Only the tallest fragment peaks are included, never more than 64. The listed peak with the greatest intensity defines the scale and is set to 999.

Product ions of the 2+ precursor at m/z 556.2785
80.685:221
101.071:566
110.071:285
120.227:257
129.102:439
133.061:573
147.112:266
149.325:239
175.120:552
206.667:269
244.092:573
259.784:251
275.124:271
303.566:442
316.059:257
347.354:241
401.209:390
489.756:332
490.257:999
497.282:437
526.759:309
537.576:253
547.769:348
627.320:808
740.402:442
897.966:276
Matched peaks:
y1: 175.120
y4: 490.257
y5: 627.320
y6: 740.402
b2: 244.092
y8-H2O²⁺: 489.756
precursor-NH3²⁺: 547.769
imm(Q): 101.071
imm(H): 110.071
Best match: DQQLHSVER, probability 0.99
Mods: none; Theoretical neutral mass: 1110.5418 Da; Bond coverage: 5 of 8; Source protein: Inward rectifier potassium channel 16 (KCNJ16, Q0VD28); Residues: 349-357; Observed mass: 1110.542 Da; Order not shown by the fragments: D1-Q2, S6-E8

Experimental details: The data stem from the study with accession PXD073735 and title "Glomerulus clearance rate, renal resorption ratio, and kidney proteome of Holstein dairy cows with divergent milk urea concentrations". Taxonomy: Bos taurus. Digestion: trypsin. The mass spectrometer was Q Exactive HF.